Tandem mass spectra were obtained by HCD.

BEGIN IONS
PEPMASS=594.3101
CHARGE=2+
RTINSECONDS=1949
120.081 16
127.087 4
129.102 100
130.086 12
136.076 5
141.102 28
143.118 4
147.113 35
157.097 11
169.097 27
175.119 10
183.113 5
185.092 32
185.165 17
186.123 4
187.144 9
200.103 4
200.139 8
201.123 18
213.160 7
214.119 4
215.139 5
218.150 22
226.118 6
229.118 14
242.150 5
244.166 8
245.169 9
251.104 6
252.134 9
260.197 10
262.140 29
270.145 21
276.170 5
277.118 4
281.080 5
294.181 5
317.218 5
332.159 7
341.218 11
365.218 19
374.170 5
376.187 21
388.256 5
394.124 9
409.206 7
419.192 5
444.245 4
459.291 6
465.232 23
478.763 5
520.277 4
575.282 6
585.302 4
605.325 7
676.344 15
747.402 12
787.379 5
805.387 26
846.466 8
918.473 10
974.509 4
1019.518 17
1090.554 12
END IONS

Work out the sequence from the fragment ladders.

Neutral precursor mass: 1186.606 Da, from m/z 594.3101 at charge 2+.

y ions in order from the C-terminus, measured from water plus a proton (19.018):
y1 147.113: +128.095 = K
y2 260.197: +113.084 = L/I
y3 388.256: +128.059 = Q
y4 459.291: +71.035 = A
y6 676.344: +217.053 = a gap that may be C(+57.02) + G (this step gives no order)
y7 805.387: +129.043 = E
y8 918.473: +113.086 = L/I
y9 1019.518: +101.045 = T
y10 1090.554: +71.036 = A
MH+ - last y ion: 97.06 = P

b ladder, starting at 1.007 for a proton, read from the N-terminus:
b2 169.097: +168.090 = a gap that may be A + P (this step gives no order)
b3 270.145: +101.048 = T

What the steps support is PATLE<gap 217.053>AQLK; they leave the rest open. Any L could be I.

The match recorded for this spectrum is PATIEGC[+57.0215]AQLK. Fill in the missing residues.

Gap 217.053 -> GC[+57.0215] (217.052)
Its calculated mass is 1186.602 Da, and the precursor gives 1186.606.

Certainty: high, 99%
Matched peaks: 129.102 -> y1-H2O; 147.113 -> y1; 141.102 -> a2; 169.097 -> b2; 805.387 -> y7; 270.145 -> b3; 365.218 -> b4-H2O; 1019.518 -> y9; 676.344 -> y6; 1090.554 -> y10; 130.086 -> y1-NH3; 260.197 -> y2; 918.473 -> y8; 252.134 -> b3-H2O; 459.291 -> y4; 388.256 -> y3; 787.379 -> y7-H2O; 242.150 -> a3; 585.302 -> precursor-H2O 2+